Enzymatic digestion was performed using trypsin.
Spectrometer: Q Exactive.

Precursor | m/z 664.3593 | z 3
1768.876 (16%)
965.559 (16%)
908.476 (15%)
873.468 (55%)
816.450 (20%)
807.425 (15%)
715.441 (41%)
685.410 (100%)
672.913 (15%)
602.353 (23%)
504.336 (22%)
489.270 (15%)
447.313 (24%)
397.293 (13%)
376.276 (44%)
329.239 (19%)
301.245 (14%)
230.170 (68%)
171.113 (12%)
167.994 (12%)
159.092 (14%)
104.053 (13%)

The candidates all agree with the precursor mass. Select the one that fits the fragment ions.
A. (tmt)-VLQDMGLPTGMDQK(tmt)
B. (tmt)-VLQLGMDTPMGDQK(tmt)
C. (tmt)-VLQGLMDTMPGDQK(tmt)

The peptide is (tmt)-VLQDMGLPTGMDQK(tmt) (A).

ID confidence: high
Interpreted peaks: 376.28 y1, 504.34 y2, 807.43 y5, 908.48 y6, 329.24 b1, 685.41 b4, 816.45 b5, 873.47 b6, 301.25 a1, 171.11 int GL, 104.05 immonium M, 230.17 tag ion